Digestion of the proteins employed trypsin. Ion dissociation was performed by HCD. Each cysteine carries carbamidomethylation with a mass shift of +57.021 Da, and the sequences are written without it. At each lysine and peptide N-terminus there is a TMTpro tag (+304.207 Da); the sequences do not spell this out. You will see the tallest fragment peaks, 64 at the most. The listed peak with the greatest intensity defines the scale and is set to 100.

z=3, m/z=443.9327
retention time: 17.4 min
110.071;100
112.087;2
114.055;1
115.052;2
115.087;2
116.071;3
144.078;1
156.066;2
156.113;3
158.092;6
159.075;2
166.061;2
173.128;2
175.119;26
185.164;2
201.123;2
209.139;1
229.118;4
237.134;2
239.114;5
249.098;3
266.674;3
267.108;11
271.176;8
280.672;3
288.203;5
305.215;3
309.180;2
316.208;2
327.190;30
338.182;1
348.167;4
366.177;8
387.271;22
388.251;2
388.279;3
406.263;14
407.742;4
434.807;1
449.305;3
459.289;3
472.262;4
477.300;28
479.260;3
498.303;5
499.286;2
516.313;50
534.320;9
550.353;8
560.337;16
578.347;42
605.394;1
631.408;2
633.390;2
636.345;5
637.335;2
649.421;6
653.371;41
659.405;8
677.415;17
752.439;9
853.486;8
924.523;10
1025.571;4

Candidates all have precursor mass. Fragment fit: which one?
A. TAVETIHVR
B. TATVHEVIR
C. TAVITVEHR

B - TATVHEVIR. Ion types: b and y; matched: 6 for A, 15 for B and 6 for C.

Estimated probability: 0.99
Annotated peaks: y1 175.119, y2 288.203, y3 387.271, y4 516.313, y5 653.371, y5 2+ 327.190, y6 752.439, y7 853.486, y8 924.523, b1 406.263, b2 477.300, b3 578.347, b4 677.415, b5 2+ 407.742, b6 2+ 472.262, y1-NH3 158.092, y2-NH3 271.176, y4-H2O 498.303, y4-NH3 499.286, y5-NH3 636.345, b2-H2O 459.289, b3-H2O 560.337, b4-H2O 659.405, a2 449.305, a3 550.353, a4 649.421, int(TV-CO) 173.128, int(TV) 201.123, int(VH-CO) 209.139, int(EV) 229.118, int(VH) 237.134, int(HE-CO) 239.114, int(HE-H2O) 249.098, int(HE) 267.108, int(TVH) 338.182, int(VHE-H2O) 348.167, int(VHE) 366.177, int(HEVI) 479.260, Imm-H 110.071, Imm-R-NH3 112.087, intact tag 305.215